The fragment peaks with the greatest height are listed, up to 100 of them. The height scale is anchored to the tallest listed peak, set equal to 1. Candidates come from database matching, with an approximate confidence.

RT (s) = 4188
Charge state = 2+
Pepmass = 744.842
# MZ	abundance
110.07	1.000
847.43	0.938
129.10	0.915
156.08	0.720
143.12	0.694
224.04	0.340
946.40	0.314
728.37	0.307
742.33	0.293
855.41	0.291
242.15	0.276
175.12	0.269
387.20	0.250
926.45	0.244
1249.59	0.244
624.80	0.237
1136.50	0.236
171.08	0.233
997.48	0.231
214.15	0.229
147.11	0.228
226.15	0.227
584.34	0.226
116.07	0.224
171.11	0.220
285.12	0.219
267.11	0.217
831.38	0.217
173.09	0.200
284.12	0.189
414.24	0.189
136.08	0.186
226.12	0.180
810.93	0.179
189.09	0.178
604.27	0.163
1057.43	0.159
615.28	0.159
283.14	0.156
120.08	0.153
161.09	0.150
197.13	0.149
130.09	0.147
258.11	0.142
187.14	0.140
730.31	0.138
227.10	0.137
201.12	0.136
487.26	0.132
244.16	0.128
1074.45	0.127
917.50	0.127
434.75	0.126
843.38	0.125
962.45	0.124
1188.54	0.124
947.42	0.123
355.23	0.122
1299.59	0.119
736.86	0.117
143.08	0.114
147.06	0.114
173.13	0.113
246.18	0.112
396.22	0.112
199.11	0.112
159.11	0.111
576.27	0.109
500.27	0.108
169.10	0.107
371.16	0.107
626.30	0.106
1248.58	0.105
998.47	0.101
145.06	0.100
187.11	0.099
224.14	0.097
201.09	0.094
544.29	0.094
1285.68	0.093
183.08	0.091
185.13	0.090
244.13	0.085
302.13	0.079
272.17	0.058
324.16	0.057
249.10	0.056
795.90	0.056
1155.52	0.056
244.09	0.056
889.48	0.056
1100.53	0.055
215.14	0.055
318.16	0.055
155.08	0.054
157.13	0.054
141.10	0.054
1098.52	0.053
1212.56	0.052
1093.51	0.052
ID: EATLQDCPSGPWGK
Certainty: 90%
Molecular formula: C64H97N17O22S
Monoisotopic mass: 1487.6715 Da
Intensity explained: 19%
Backbone bonds with an ion: 9 of 13
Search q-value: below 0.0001
Protein match: CD5 antigen-like (CD5L, O43866)
Location: 212-225
Residues the ladder does not order: E1-A2, P8-S9, P11-G13
Fragment assignments: 147.11 -> y1 +K, 487.26 -> y4 +PWG, 544.29 -> y5 +G, 728.37 -> y7 +PS, 831.38 -> y8 +C, 946.40 -> y9 +D, 1074.45 -> y10 +Q, 201.09 -> b2 +EA, 302.13 -> b3 +T, 129.10 -> y1-H2O, 130.09 -> y1-NH3, 187.11 -> y2-NH3, 1057.43 -> y10-NH3, 183.08 -> b2-H2O, 284.12 -> b3-H2O, 173.09 -> a2

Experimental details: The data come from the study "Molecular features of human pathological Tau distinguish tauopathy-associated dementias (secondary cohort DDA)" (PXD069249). The biological source of the sample is Homo sapiens. Conditions of this sample: material: brain tissue, Brodmann area 39; extract: sarkosyl-insoluble fraction; clinical group: progressive supranuclear palsy. Digestion enzyme: trypsin. The mass spectrometer used was Q Exactive HF, with HCD as the fragmentation method.